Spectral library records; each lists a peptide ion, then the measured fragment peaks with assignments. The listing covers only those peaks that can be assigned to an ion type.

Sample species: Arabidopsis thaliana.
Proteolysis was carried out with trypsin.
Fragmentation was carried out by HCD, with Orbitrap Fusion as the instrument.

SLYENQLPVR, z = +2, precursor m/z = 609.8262
86.096 181 Imm-L/I
136.075 842 Imm-Y
173.128 999 a2
175.119 208 y1
201.124 335 b2
265.118 227 int YE-CO
274.186 75 y2
293.114 251 int YE
354.216 93 y3-NH3
371.242 776 y3
484.325 396 y4
535.217 95 int YENQ
612.381 235 y5
726.428 783 y6
838.436 104 y7-NH3
855.470 969 y7
1018.534 951 y8
Confidence: secure

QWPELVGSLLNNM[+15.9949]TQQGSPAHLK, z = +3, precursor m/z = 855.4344
110.071 70 Imm-H
159.091 89 Imm-W
199.107 181 int PE-CO
227.102 672 int PE
240.134 80 int GSL-H2O
251.150 76 int HL
258.145 67 int GSL
260.196 77 y2
287.150 999 a2
297.135 332 b2-H2O
298.121 99 b2-NH3
315.145 236 b2
340.187 618 int PEL
395.170 74 b3-NH3
397.257 156 y3
439.255 170 int PELV
523.233 74 b4-H2O
524.216 161 b4-NH3
565.346 452 y5
636.313 90 b5-H2O
637.305 99 b5-NH3
652.376 119 y6
709.399 298 y7
735.382 98 b6-H2O
819.442 78 y8-H2O
820.432 170 y8-NH3
837.458 163 y8
897.948 64 y17-NH3++
947.498 63 y9-H2O
948.498 120 y9-NH3
965.517 114 y9
992.526 81 b9-H2O
1066.567 275 y10
1117.067 87 y21-NH3++
1125.583 143 y21++
1126.081 218 y21++ M+1
1213.591 78 y11
1327.653 90 y12
1441.687 128 y13
1554.766 67 y14
1555.757 72 y14 M+1
Confidence: secure

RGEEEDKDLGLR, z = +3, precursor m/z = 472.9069
175.119 315 y1
343.172 212 b3
345.224 654 y3
458.311 853 y4
466.908 275 p-H2O+++
471.200 305 b8-H2O++
480.208 284 b8++
573.337 999 y5
601.260 511 b5
716.285 805 b6
Confidence: secure

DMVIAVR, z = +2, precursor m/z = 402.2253
72.080 218 Imm-V
86.096 805 Imm-L/I
88.039 53 a1
104.052 37 Imm-M
112.087 34 Imm-R-NH3
143.117 55 int AV-CO
158.092 101 y1-NH3
171.112 48 int AV
175.118 510 y1
185.128 62 int IA
185.165 106 int VI-CO
213.160 92 int VI
219.079 984 a2
247.074 376 b2
257.161 145 y2-NH3
274.189 34 y2
284.196 119 int VIA
328.198 102 y3-NH3
345.224 364 y3
346.143 40 b3
458.308 999 y4
557.377 854 y5
Confidence: secure

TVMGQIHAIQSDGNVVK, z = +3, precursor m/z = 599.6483
101.071 79 Imm-Q
104.053 30 Imm-M
110.071 35 Imm-H
129.102 66 y1-H2O
130.086 32 y1-NH3
147.113 70 y1
173.128 999 y3++
201.123 295 b2
246.181 70 y2
317.128 131 int MGQ
430.211 28 int MGQI
507.269 24 y10-NH3++
516.316 95 y5
584.310 105 y11++
631.337 29 y6
640.851 33 y12++
718.370 65 y7
733.390 202 y14++
789.913 27 y15-H2O++
790.388 28 y15-NH3++
798.910 478 y15++
829.401 50 y8-NH3
846.428 70 y8
848.438 36 y16++
959.512 125 y9
1030.550 163 y10
1167.602 125 y11
Confidence: secure

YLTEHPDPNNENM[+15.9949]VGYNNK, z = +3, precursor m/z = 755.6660
110.071 188 Imm-H
129.102 195 y1-H2O
136.075 866 Imm-Y
147.112 70 y1
212.103 65 int PN
244.092 77 int NE
244.128 77 y2-NH3
249.097 52 int EH-H2O
249.159 770 a2
261.155 206 y2
262.085 66 int NM[+15.9949]
267.108 68 int EH
277.154 254 b2
278.113 54 int YN
350.143 95 int HPD
358.170 81 y3-NH3
368.155 206 int TEH
375.198 297 y3
481.241 53 int LTEH
538.259 144 y4
578.259 79 y5-NH3
591.265 50 b10++
595.282 999 y5
616.307 175 a5
644.302 289 b5
655.788 49 b11++
694.348 410 y6
705.311 112 y12++
777.381 100 y7-CH4SO
777.815 58 b13-NH3++
786.333 63 b13++
841.382 140 y7
856.380 347 b7
891.426 119 y8-CH4SO
955.421 247 y8
994.918 54 y17++
1067.474 216 b9
1084.473 53 y9
1181.507 128 b10
1310.557 98 b11
Confidence: secure